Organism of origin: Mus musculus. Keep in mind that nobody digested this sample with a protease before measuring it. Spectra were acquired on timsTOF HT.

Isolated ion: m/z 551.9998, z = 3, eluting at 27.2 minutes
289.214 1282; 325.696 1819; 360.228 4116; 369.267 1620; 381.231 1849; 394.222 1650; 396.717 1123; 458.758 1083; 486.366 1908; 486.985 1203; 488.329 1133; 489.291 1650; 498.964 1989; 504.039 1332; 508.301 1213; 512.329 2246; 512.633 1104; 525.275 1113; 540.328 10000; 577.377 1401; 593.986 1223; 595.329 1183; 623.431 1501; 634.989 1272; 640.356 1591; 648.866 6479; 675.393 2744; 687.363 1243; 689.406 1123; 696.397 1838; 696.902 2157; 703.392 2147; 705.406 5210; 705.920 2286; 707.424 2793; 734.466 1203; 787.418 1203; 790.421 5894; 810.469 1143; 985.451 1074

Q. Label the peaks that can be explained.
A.
486.37  y4
623.43  y5
369.27  b3
540.33  b5
703.39  b6
790.42  b7
648.87  b11^2
705.41  b12^2
734.47  y6-17
640.36  b11-17^2
696.40  b12-18^2
696.90  b12-17^2
512.33  a5
675.39  a6
394.22  int. QHK

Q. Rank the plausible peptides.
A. RVLNGYSLQHKLLL
Confidence in the match: 99%

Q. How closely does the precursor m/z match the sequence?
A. m/z calculated: 551.9981. Resulting error: +3.0 ppm.

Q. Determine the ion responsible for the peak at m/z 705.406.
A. m/z 705.406, ion b12^2, the first 12 residues (RVLNGYSLQHKL), charge 2+.